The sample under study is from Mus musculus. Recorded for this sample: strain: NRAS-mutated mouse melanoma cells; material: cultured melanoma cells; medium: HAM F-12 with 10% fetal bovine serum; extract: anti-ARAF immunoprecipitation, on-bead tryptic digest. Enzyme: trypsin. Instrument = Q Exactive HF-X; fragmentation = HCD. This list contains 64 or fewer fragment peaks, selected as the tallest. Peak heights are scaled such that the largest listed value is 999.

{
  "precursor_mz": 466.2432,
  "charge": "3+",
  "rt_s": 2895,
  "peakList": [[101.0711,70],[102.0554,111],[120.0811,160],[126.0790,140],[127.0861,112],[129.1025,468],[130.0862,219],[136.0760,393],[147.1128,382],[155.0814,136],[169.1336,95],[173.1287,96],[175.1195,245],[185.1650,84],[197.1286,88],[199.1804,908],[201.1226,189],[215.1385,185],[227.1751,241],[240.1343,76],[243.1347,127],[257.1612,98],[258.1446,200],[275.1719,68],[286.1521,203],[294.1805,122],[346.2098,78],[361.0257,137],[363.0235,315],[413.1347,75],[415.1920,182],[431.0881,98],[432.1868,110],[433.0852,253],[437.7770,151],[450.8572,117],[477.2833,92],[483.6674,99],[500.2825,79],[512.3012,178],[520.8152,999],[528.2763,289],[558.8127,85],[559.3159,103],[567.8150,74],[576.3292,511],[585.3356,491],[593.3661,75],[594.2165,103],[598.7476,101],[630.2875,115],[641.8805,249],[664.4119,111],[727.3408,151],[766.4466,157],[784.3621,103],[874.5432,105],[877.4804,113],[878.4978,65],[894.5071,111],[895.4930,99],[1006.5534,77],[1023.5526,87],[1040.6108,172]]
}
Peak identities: 147.11: y1, 294.18: y2, 593.37: y5, 286.15: b2, 415.19: b3, 528.28: b4, 129.10: y1-H2O, 130.09: y1-NH3, 500.28: a4, 102.06: E immonium, 120.08: F immonium
First choice: REEIM(ox)ESVLFK
Certainty: secure
Mods: oxidation on M5 | Formula: C61H101N15O20S | Precursor error: +0.7 ppm | Explained intensity: 20% | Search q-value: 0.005 | Species: Mus musculus | Neutral mass: 1395.708 Da